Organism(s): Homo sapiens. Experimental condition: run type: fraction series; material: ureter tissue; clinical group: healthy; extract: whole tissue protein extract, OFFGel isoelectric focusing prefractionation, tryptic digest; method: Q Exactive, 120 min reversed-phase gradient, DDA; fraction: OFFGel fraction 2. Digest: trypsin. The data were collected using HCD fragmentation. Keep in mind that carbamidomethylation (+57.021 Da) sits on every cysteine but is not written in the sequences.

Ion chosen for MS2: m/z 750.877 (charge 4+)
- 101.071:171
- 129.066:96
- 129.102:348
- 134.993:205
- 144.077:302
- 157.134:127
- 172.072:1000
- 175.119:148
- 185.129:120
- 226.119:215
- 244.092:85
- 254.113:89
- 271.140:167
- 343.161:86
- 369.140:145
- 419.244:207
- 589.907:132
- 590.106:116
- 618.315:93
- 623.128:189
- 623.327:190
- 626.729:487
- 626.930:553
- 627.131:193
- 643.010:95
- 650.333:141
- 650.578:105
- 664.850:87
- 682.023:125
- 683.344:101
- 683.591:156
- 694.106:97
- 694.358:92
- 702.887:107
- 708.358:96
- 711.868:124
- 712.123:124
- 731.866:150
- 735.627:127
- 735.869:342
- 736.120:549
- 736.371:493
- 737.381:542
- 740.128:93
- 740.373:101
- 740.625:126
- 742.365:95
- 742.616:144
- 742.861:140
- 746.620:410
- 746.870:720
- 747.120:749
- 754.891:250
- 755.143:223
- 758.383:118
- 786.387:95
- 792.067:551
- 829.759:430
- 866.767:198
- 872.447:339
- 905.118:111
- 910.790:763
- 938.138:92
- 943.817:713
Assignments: y1 +R at 175.119; y3 +IM at 419.244; y17^3 at 682.023; y19^3 +ND at 758.383; y20^3 +T at 792.067; y21^3 +L at 829.759; y22^3 +Q at 872.447; y23^3 +D at 910.790; y23^4 at 683.344; y24^3 +V at 943.817; b1 +(carb)-Q at 172.072; b2 +V at 271.140; y13-H2O^2 at 786.387; b2-NH3 at 254.113; b3-NH3 at 369.140; a1 at 144.077; prec-NH3^4 at 746.620; VDQ internal at 343.161; Imm-Q at 101.071; y23^4 isotope at 683.591; prec-NH3^4 isotope at 746.870; prec-NH3^4 2nd isotope at 747.120
Best candidate: (carb)-QVDQLTNDKARVEVERDNLAEDIMR - 90%
Elemental formula: C122H206N40O46S; Bonds covered: 9 of 24; Species: Homo sapiens; Order not shown by the fragments: N7-D8, K9-D22, I23-M24